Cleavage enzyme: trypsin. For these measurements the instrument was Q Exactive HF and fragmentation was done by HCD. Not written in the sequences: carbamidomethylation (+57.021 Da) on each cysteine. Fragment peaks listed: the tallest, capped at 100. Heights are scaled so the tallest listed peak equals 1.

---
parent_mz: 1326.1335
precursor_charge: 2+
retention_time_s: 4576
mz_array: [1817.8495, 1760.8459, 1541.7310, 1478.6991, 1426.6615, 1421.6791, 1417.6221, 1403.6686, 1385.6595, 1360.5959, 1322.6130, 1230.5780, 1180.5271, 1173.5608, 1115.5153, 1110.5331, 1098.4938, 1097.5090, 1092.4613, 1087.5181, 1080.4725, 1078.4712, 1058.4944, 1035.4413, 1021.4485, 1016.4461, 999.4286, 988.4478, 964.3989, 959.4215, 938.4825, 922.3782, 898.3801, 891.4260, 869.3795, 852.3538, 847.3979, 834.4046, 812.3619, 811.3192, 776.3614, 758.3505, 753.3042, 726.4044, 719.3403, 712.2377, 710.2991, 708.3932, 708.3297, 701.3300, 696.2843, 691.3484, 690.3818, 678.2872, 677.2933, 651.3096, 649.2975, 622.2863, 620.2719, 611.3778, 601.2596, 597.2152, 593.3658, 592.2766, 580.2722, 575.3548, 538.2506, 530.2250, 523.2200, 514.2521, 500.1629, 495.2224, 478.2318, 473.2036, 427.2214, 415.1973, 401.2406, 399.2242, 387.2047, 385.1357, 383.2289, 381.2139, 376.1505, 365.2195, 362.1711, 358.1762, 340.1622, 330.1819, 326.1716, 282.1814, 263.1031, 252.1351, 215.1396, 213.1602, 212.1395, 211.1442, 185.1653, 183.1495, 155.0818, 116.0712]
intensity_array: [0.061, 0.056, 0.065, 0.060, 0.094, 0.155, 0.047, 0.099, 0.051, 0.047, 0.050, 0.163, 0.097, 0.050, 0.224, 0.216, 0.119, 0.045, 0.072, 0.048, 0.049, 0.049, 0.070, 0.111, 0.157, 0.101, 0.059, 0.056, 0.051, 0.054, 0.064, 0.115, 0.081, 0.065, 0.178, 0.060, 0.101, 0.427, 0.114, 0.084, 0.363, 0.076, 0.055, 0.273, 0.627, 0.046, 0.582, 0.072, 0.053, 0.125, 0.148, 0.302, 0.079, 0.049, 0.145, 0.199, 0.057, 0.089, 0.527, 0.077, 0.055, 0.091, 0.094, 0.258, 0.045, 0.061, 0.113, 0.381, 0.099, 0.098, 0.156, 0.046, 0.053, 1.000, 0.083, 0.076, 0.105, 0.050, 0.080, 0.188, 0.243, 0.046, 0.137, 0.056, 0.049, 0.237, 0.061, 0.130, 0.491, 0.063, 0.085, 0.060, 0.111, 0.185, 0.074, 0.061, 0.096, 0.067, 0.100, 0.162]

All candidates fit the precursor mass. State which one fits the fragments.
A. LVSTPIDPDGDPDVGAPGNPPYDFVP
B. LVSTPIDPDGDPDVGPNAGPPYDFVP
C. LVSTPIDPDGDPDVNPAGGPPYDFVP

Answer: B
Matched b and y ions stand at 16 for A, 18 for B and 16 for C.

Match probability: 99%
Peak assignments:
* 473.2036 = int(PPYD)
* 719.3403 = y6-H2O
* 620.2719 = int(PPYDF)
* 326.1716 = int(PID)
* 834.4046 = y7
* 726.4044 = b7
* 383.2289 = b4-H2O
* 358.1762 = int(PPY)
* 1110.5331 = b11
* 385.1357 = int(DPDG)
* 213.1602 = b2
* 1230.5780 = y12
* 116.0712 = y1
* 1421.6791 = b14
* 376.1505 = int(PYD)
* 538.2506 = int(PIDPD)
* 215.1396 = y2
* 401.2406 = b4
* 1403.6686 = b14-H2O
* 523.2200 = int(PYDF)
* 185.1653 = a2
* 1426.6615 = y14-H2O
* 593.3658 = b6-H2O
* 597.2152 = int(PDGDPD)
* 622.2863 = y5-H2O
* 427.2214 = int(TPID)
* 611.3778 = b6
* 415.1973 = int(GPPY)
* 708.3932 = b7-H2O
* 1058.4944 = y10-H2O
* 891.4260 = y8
* 1541.7310 = y15
* 938.4825 = b9
* 282.1814 = b3-H2O
* 340.1622 = int(GPNA)
* 1817.8495 = b19
* 252.1351 = int(GPP)
* 1478.6991 = b15
* 1760.8459 = b18
* 399.2242 = int(STPI)
* 1322.6130 = b13
* 1173.5608 = y11
* 362.1711 = int(DFV)
* 580.2722 = int(PDVGPN)